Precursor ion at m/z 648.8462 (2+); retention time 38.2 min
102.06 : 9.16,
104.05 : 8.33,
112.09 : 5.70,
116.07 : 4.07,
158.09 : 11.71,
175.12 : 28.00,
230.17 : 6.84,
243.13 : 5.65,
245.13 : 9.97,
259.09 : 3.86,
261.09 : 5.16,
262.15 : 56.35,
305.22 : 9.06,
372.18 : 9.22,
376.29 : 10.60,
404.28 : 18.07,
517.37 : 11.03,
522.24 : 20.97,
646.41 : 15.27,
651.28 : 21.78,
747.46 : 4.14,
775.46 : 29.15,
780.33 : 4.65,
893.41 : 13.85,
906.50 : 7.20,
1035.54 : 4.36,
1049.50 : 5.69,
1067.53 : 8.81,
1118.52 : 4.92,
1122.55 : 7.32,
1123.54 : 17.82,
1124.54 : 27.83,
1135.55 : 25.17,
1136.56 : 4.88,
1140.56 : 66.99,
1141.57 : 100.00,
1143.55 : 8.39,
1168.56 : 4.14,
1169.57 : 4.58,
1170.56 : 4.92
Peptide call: (tmtpro)-VLEEMESR
Certainty: 99%
PTMs: a TMTpro tag on the N-terminus
Elemental formula: C48[13C]7H94N12[15N]2O19S
Monoisotopic mass: 1295.6716 Da
Mass error: +4.8 ppm
Intensity explained: 52%
Backbone bonds with an ion: 7 of 7
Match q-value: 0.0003
Source protein: Protein lin-7 homolog C (Lin7c, O88952)
Protein's organism: Mus musculus
Order taken from the database: none
Labelled peaks: 262.15 y2+, 775.46 b4+, 175.12 y1+, 651.28 y5+, 522.24 y4+, 404.28 b1+, 646.41 b3+, 893.41 y7+, 158.09 y1-NH3+, 517.37 b2+, 376.29 a1+, 245.13 y2-NH3+, 372.18 internal LEE, 102.06 imm E, 305.22 intact tag, 104.05 imm M, 906.50 b5+, 112.09 imm R-NH3, 243.13 internal LE, 261.09 internal EM, 780.33 y6+, 1035.54 b6+, 747.46 a4+, 259.09 internal EE

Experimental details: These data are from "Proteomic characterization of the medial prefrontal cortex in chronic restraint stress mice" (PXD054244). The sample was taken from Mus musculus. Experimental condition: material: medial prefrontal cortex. For digestion, trypsin was used. Measured on Orbitrap Fusion Lumos.